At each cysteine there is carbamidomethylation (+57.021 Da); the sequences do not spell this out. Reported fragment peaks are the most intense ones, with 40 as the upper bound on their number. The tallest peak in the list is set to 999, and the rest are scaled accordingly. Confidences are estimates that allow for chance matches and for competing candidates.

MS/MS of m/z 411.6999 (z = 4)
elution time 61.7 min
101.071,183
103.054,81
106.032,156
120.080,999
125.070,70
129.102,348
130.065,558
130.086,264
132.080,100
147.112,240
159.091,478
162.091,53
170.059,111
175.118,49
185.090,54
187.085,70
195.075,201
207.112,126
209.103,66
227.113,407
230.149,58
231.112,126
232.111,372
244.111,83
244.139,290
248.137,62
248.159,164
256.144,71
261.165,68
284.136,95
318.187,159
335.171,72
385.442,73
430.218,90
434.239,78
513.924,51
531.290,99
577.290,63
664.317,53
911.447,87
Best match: KCIFMSETQSSPTK
Certainty: 60%
Also possible: another sequence or form (prob. 40%)
Observed mass: 1642.770 Da
Annotated peaks: y1+ = 147.112, y2+ = 248.159, y1-H2O+ = 129.102, y1-NH3+ = 130.086, y2-H2O+ = 230.149, y8-H2O++ = 430.218, imm(Q) = 101.071, imm(F) = 120.080

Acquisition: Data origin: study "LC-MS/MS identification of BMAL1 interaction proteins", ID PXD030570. The sample was obtained from Homo sapiens. Digestion of the proteins employed trypsin. Instrument and fragmentation method: Q Exactive, HCD.